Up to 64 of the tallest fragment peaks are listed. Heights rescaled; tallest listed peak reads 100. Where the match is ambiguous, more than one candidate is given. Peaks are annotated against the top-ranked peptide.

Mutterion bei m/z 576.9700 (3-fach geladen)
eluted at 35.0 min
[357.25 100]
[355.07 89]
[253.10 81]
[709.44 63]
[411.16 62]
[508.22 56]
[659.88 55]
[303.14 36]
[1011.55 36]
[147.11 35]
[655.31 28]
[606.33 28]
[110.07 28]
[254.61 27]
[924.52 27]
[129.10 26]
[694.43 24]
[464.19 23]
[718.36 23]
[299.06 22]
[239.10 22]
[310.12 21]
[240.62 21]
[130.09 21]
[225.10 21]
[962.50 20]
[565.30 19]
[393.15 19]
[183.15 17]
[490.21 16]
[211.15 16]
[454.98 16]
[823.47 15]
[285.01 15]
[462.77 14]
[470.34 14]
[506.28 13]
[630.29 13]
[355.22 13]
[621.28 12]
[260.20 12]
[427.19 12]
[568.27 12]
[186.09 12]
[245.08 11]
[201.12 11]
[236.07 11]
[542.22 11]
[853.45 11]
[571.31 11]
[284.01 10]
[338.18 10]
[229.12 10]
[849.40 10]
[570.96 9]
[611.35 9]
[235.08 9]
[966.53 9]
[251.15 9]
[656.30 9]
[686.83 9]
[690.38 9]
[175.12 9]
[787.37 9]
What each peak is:
147.11  y1
260.20  y2
357.25  y3
470.34  y4
694.43  y6
823.47  y7
924.52  y8
462.77  y8++
1011.55  y9
506.28  y9++
611.35  y11++
659.88  y12++
253.10  b2
310.12  b3
411.16  b4
508.22  b5
254.61  b5++
303.14  b6++
718.36  b7
630.29  b12++
686.83  b13++
129.10  y1-H2O
130.09  y1-NH3
235.08  b2-H2O
393.15  b4-H2O
490.21  b5-H2O
787.37  b8-H2O
621.28  b12-H2O++
225.10  a2
570.96  p-H2O+++
183.15  internal PL-CO
201.12  internal LS
211.15  internal PL
251.15  internal HI
110.07  immonium H
Best match: DHGTPPLSTESHIPLK (99%)
Modifications: none | Theoretical neutral mass: 1727.8842 Da | Matched intensity: 62% | Protein match: Protocadherin gamma-A5 (PCDHGA5, Q9Y5G8) | Protein positions: 426-441 | Neutral mass: 1727.888 Da | Order not fixed by the main ion series: D1-H2, S11-H12

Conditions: The material is from Homo sapiens. Fragmentation was carried out by HCD.